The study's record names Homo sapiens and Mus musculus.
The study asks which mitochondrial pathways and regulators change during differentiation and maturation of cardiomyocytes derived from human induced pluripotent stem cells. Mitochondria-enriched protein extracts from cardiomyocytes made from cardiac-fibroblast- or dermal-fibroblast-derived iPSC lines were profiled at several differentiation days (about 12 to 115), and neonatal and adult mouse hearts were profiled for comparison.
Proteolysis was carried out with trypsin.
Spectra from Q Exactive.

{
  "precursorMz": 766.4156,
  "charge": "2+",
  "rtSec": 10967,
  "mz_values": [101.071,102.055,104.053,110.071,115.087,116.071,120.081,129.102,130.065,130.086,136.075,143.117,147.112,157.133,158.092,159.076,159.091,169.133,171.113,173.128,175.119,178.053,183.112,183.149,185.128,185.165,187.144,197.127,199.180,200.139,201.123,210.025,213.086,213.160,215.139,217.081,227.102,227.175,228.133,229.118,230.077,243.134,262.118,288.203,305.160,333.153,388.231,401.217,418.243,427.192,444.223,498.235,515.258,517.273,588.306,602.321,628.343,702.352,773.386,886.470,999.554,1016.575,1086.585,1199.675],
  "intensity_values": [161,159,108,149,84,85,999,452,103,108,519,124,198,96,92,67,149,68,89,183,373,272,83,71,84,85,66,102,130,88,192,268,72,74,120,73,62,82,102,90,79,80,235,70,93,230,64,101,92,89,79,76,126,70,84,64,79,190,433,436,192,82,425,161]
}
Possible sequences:
#1 GGFALSLLANAEAAAR | 0.99
Theoretical neutral mass: 1530.8154 Da; Bonds covered: 11 of 15; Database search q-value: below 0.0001; From protein: Junctophilin-2 (JPH2, Q9BR39); Location: 198-213; Species: Homo sapiens; Neutral mass: 1530.817 Da
Fragment ions: immonium F at 120.081; y9 at 886.470; y8 at 773.386; y11 at 1086.585; y1 at 175.119; b3 at 262.118; b4 at 333.153; y10 at 999.554; int LS at 201.123; y7 at 702.352; int LS-CO at 173.128; y12 at 1199.675; immonium E at 102.055; int LL-CO at 199.180; b6-H2O at 515.258; int AL-CO at 157.133; a4 at 305.160; y1-NH3 at 158.092; y6 at 588.306; int AL at 185.128; int LS-H2O at 183.112; int LL at 227.175; b7-H2O at 628.343; y5 at 517.273; y4 at 388.231